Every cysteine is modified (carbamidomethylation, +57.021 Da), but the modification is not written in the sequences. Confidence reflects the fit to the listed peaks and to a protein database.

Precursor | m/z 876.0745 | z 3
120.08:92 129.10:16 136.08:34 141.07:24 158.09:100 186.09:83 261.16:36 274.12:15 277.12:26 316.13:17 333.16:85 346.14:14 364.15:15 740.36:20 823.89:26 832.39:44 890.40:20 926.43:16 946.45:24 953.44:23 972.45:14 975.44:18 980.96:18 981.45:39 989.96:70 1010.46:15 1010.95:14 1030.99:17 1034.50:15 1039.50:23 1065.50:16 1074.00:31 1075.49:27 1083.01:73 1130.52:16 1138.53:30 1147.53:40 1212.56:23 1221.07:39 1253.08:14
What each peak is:
y(2)+ +NK: 261.16
y(14)++: 832.39
y(16)++ +LD: 946.45
y(17)++ +S: 989.96
y(18)++ +V: 1039.50
y(19)++ +S: 1083.01
y(20)++ +E: 1147.53
y(21)++ +F: 1221.07
b(2)+ +NA: 186.09
b(3)+ +F: 333.16
y(1)-H2O+: 129.10
y(14)-NH3++: 823.89
y(17)-H2O++: 980.96
y(17)-NH3++: 981.45
y(18)-NH3++: 1030.99
y(19)-H2O++: 1074.00
y(20)-H2O++: 1138.53
y(21)-NH3++: 1212.56
b(3)-NH3+: 316.13
b(11)-H2O+: 1130.52
a(2)+: 158.09
internal FE: 277.12
internal FES-H2O: 346.14
internal FES: 364.15
imm F: 120.08
Putative peptide: NAFESVSLDNAPALEQLWLNDNK plus a calcium ion in place of two protons (+37.947 Da), site not determined, 0.40

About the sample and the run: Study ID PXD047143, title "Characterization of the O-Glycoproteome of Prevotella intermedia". organism=Prevotella intermedia ATCC 25611 = DSM 20706. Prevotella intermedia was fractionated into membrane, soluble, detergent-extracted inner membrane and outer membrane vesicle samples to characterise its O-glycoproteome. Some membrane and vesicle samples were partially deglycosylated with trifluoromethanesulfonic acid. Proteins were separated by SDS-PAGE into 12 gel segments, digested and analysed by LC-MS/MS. Sample details: strain: ATCC 25611. The sample was digested using trypsin. The instrument used was Orbitrap Fusion Lumos.